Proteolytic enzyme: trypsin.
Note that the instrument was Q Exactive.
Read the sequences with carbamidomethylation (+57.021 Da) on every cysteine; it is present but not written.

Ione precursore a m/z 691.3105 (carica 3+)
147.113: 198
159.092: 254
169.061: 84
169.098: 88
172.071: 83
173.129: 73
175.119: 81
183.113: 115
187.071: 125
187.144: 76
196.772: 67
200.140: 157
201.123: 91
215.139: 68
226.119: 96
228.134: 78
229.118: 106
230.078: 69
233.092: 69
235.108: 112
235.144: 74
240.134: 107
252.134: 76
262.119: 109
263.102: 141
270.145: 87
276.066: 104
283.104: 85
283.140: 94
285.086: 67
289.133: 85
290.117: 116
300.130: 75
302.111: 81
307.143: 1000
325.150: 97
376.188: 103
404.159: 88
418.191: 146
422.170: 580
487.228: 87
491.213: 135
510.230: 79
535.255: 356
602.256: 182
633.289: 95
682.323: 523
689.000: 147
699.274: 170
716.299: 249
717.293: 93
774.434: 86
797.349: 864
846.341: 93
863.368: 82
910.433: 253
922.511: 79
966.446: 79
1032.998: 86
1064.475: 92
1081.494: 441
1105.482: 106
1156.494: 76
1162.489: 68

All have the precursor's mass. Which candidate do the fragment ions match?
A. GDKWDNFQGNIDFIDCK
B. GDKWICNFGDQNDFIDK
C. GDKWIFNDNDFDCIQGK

Answer: A

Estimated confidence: secure
What each peak is:
y1 147.113
y2 307.143
y3 422.170
y4 535.255
y5 682.323
y6 797.349
y7 910.433
y9 1081.494
b4 487.228
b5 602.256
b6 716.299
b7 863.368
b10 1162.489
y2-H2O 289.133
y2-NH3 290.117
y3-H2O 404.159
y9-NH3 1064.475
b3-H2O 283.140
b6-NH3 699.274
b7-NH3 846.341
internal GN 172.071
internal NI-CO 200.140
internal ID-CO 201.123
internal NI 228.134
internal ID 229.118
internal DN 230.078
internal DF-CO 235.108
internal NF 262.119
internal DF 263.102
internal DC 276.066
internal QGN 300.130
internal WD 302.111
internal IDF 376.188
internal DFID 491.213
immonium W 159.092